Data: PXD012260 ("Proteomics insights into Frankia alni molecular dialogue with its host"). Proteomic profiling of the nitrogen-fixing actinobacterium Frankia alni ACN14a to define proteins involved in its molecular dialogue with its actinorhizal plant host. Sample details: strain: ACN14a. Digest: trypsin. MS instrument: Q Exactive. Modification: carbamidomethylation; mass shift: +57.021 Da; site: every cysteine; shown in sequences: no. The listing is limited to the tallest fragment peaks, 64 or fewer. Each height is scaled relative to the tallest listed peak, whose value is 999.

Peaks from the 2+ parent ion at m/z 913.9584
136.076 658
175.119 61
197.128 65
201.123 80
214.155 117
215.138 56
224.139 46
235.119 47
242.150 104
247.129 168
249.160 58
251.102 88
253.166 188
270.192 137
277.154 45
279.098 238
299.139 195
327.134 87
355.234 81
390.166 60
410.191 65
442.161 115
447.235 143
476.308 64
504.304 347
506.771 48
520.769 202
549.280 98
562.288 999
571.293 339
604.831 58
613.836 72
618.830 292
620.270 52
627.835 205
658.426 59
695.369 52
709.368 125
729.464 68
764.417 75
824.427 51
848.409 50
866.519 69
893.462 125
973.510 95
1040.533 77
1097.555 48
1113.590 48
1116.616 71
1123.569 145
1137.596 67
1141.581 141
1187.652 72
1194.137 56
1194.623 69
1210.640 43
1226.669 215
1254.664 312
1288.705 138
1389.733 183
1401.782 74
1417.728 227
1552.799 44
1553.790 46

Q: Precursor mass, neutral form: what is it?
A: Multiplying (m/z − 1.00728) by 2 gives a neutral mass of 1825.902 Da.

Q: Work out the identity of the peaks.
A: y2 +DI (247.129), y3 +Y (410.191), b2 +LR (270.192), b4 +PH (504.304), b6 +PY (764.417), b7 +E (893.462), b7^2+ (447.235), b8 +F (1040.533), b8^2+ (520.769), b9 +T (1141.581), b9^2+ (571.293), b10 +L (1254.664), b10^2+ (627.835), b11 +Y (1417.728), b11^2+ (709.368), b13^2+ +YD (848.409), b2-NH3 (253.166), b9-H2O (1123.569), b9-H2O^2+ (562.288), b10-H2O^2+ (618.830), a4 (476.308), a9 (1113.590), a10 (1226.669), a11 (1389.733), internal TL-H2O (197.128), internal TL (215.138), internal PH (235.119), internal LY-CO (249.160), internal YD-CO (251.102), internal LY (277.154), internal YD (279.098), internal YY-CO (299.139), internal YY (327.134), internal PYE (390.166), internal YYD (442.161), immonium Y (136.076)

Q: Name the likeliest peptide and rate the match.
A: LRPHPYEFTLYYDI
Assignment confidence: 99%
Further peaks fit a co-eluting peptide: QLILGDNLDTEKITASYHAGVLTLR [z=3] - y1 (175.119), b2 (242.150), b3 (355.234), y6 (658.426), y7 (729.464), y8 (866.519), y10 (1116.616), y11 (1187.652), y12 (1288.705), y13 (1401.782)